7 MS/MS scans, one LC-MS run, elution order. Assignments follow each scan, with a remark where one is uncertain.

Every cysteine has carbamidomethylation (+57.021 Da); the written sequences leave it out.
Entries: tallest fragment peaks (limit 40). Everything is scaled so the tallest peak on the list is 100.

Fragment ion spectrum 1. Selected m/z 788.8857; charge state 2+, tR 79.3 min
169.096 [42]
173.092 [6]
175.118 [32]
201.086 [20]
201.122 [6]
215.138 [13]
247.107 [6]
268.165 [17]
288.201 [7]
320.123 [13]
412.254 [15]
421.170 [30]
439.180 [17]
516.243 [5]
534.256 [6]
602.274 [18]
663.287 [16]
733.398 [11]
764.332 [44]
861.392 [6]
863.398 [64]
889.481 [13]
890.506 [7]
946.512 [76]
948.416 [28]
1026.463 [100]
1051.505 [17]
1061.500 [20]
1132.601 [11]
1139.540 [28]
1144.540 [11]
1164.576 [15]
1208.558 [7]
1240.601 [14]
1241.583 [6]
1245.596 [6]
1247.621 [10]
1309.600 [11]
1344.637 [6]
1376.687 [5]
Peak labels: -
Possible identities: unknown

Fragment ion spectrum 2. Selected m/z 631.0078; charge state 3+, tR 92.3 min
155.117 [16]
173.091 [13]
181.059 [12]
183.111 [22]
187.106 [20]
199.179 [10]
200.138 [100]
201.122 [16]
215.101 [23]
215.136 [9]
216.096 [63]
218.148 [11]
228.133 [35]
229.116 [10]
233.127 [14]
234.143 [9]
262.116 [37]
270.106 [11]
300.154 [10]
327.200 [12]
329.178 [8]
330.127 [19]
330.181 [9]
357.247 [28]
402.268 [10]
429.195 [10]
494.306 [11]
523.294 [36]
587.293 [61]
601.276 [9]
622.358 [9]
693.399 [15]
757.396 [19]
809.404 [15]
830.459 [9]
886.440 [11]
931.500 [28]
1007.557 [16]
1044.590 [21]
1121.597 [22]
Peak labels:
m/z 357.247: y3
m/z 494.306: y4
m/z 622.358: y5
m/z 1007.557: y9
m/z 1121.597: y10
m/z 228.133: b2
m/z 327.200: b3
m/z 200.138: a2
m/z 329.178: internal NTL
m/z 330.127: internal DVD
m/z 429.195: internal VDVD
Possible identities:
#1 NLVDVDLNGNTLQHPIK with an M+1 precursor [90%]

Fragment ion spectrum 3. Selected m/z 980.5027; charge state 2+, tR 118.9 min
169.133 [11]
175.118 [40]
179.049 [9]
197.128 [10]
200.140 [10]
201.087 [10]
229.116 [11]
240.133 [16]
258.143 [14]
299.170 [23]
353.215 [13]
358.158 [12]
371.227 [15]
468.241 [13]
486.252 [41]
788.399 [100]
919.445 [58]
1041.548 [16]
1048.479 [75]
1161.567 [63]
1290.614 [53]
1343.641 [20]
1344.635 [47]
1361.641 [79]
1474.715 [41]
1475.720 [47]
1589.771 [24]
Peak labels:
m/z 175.118: y1
m/z 788.399: y7
m/z 919.445: y8
m/z 1161.567: y10
m/z 1290.614: y11
m/z 1361.641: y12
m/z 1474.715: y13
m/z 1589.771: y14
m/z 258.143: b2
m/z 371.227: b3
m/z 486.252: b4
m/z 1041.548: b9
m/z 1343.641: y12-H2O
m/z 1344.635: y12-NH3
m/z 240.133: b2-H2O
m/z 353.215: b3-H2O
m/z 468.241: b4-H2O
m/z 201.087: internal AE
m/z 229.116: internal LD
m/z 358.158: internal ELD
m/z 1475.720: y13 13C
Possible identities:
#1 KELDIAEVE[Methyl]MPGLMNTR [35%]
#2 KELDIAE[Methyl]VEMPGLMNTR [10%]
#3 anything else [55%]
The site of the modification is ambiguous.

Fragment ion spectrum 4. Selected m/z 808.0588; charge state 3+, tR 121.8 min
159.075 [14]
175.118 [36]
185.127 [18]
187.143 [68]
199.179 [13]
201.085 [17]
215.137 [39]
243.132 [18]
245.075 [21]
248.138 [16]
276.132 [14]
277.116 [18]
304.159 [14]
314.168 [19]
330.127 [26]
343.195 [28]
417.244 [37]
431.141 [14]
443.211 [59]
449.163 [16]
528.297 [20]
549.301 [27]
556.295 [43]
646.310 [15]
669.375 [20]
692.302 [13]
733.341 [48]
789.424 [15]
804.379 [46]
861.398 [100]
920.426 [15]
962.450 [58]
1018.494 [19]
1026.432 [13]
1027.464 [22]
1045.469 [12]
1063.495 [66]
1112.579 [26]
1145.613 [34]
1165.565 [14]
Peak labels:
m/z 175.118: y1
m/z 304.159: y2
m/z 417.244: y3
m/z 646.310: y5
m/z 733.341: y6
m/z 804.379: y7
m/z 861.398: y8
m/z 962.450: y9
m/z 1063.495: y10
m/z 185.127: b2
m/z 314.168: b3
m/z 443.211: b4
m/z 556.295: b5
m/z 528.297: a5
m/z 159.075: internal TG
m/z 201.085: internal AE
m/z 215.137: internal EI-CO
m/z 243.132: internal EI
m/z 330.127: internal AEE
Possible identities:
#1 IAEEIVFGE[Methyl]D[Methyl]EVTTGASNDLER [30%]
#2 IAEEIVFGED[Methyl]E[Methyl]VTTGASNDLER [30%]
#3 IAEEIVFGE[Methyl]DE[Methyl]VTTGASNDLER [20%]
#4 anything else [20%]
The site of the modification is ambiguous.

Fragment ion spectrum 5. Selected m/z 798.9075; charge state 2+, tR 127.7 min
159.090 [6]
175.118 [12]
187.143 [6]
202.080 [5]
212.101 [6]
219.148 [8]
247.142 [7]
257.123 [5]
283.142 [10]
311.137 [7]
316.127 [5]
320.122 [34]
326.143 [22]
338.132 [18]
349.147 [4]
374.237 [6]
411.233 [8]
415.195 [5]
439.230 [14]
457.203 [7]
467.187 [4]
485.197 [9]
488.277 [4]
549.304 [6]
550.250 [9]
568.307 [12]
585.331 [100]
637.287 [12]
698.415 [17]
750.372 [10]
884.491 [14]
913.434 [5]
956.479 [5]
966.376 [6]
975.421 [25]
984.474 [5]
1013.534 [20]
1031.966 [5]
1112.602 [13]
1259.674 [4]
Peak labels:
m/z 374.237: y3
m/z 488.277: y4
m/z 585.331: y5
m/z 698.415: y6
m/z 884.491: y7
m/z 1013.534: y8
m/z 1112.602: y9
m/z 1259.674: y10
m/z 338.132: b3
m/z 485.197: b4
m/z 568.307: y5-NH3
m/z 320.122: b3-H2O
m/z 467.187: b4-H2O
m/z 457.203: a4
m/z 212.101: internal PN
m/z 219.148: internal FV-CO
m/z 247.142: internal FV
m/z 283.142: internal YF-CO
m/z 311.137: internal YF
m/z 316.127: internal EW
m/z 326.143: internal PNN
m/z 415.195: internal VEW
m/z 439.230: internal IPNN
m/z 159.090: imm(W)
Possible identities:
#1 SSYFVEWIPNNIK [95%]

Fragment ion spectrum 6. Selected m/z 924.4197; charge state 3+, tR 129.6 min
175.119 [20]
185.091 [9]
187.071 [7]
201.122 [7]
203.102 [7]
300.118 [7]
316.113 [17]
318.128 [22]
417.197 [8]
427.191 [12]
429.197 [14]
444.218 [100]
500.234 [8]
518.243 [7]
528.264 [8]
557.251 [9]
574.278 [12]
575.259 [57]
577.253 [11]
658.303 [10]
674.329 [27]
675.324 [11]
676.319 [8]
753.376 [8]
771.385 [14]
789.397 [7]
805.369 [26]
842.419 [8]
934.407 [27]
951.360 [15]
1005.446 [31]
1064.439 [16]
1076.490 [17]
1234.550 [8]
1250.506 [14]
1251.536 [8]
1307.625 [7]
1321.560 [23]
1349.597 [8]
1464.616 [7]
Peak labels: -
Possible identities: not identified

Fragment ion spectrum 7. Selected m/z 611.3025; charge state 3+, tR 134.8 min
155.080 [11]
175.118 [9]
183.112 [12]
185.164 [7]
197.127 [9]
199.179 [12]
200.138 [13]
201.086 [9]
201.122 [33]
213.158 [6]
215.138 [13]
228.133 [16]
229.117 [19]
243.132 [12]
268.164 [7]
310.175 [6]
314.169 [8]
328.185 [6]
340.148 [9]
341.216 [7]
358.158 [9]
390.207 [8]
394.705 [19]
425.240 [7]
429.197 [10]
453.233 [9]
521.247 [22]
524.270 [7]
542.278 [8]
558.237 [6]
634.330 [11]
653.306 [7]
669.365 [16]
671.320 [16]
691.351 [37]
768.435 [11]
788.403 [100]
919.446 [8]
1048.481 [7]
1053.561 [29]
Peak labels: -
Possible identities: no confident match

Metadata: Proteolysis: trypsin. Instrument | Q Exactive.